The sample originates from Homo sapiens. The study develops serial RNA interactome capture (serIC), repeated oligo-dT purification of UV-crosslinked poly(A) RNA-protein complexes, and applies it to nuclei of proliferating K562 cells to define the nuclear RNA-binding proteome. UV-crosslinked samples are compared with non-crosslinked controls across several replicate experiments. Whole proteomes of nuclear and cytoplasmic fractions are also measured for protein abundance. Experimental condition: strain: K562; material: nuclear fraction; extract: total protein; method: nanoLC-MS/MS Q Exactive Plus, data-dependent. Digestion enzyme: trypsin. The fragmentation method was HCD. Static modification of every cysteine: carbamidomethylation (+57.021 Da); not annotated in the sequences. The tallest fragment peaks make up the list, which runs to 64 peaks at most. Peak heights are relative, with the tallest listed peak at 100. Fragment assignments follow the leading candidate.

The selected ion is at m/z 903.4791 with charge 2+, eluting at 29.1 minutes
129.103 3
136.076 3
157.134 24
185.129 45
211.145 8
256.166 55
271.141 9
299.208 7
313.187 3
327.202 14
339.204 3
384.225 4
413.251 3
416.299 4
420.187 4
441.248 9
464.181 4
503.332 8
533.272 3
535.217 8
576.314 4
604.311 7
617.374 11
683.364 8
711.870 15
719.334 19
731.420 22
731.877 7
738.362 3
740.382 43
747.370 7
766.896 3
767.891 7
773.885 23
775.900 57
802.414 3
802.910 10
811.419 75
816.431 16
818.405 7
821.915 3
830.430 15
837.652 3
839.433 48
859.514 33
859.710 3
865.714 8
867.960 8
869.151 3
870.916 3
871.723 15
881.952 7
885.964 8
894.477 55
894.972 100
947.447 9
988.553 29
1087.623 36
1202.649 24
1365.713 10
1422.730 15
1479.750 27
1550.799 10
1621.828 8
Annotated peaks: 129.103: y1-H2O+, 136.076: imm(Y), 157.134: a2+, 185.129: b2+, 256.166: b3+, 299.208: a4+, 313.187: internal LAAG, 327.202: b4+, 384.225: b5+, 413.251: a6+, 416.299: y3+, 441.248: b6+, 503.332: y4+, 576.314: a7+, 604.311: b7+, 617.374: y5+, 683.364: y11++, 711.870: y12++, 719.334: b8+, 731.420: y6+, 740.382: y13++, 766.896: y14-H2O++, 773.885: b15++, 775.900: y14++, 802.414: y15-H2O++, 802.910: y15-NH3++, 811.419: y15++, 818.405: b9+, 821.915: b16-NH3++, 830.430: b16++, 859.514: y7+, 867.960: y16++, 894.477: precursor-H2O++, 894.972: precursor-NH3++, 947.447: b10+, 988.553: y8+, 1087.623: y9+, 1202.649: y10+, 1365.713: y11+, 1422.730: y12+, 1479.750: y13+, 1550.799: y14+, 1621.828: y15+
Match: ALAAGGYDVEKNNSRIK (prob. 99%)
Mods: none; Calculated mass: 1804.9432 Da; Mass error: +0.3 ppm; Intensity explained: 83%; From protein: Histone H1.5 (H1-5, P16401); Protein's organism: Homo sapiens